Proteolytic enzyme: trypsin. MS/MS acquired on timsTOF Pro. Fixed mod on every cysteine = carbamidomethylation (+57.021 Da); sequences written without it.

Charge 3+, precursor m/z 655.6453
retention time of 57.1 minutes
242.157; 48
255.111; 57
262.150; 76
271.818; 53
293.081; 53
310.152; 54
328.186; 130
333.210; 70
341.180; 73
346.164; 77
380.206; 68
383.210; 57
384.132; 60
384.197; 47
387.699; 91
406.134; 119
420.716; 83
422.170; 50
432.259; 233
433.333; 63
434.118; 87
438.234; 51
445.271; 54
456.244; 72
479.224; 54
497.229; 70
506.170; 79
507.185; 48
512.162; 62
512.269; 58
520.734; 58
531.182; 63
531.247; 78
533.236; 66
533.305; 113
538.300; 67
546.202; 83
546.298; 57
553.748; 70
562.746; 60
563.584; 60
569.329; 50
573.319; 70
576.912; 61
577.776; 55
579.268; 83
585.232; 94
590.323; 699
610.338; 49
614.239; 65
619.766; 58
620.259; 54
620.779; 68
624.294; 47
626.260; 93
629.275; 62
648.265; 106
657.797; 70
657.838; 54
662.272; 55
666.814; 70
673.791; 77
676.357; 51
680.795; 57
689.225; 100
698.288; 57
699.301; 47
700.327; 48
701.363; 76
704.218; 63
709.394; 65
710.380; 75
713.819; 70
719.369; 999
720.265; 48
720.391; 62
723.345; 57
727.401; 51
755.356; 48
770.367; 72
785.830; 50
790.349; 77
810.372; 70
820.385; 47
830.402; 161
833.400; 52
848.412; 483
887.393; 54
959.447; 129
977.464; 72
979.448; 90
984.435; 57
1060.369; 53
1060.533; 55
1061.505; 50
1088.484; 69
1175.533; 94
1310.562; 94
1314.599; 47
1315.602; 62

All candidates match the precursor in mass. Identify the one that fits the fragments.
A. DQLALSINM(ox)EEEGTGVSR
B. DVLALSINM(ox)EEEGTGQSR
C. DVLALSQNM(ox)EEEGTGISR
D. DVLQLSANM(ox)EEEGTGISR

D (DVLQLSANM(ox)EEEGTGISR).

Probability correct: 0.99
Ions assigned:
y2	262.150
b3	328.186
y4	432.259
b4-H2O	438.234
b4	456.244
y5	533.305
y10-H2O 2+	553.748
y10 2+	562.746
b5	569.329
y6	590.323
y11 2+	619.766
y7-H2O	701.363
b7-H2O	709.394
b7-NH3	710.380
y7	719.369
y14-CH4SO 2+	723.345
b7	727.401
y14 2+	755.356
y15-H2O 2+	810.372
y8-H2O	830.402
y8	848.412
y9-H2O	959.447
y9	977.464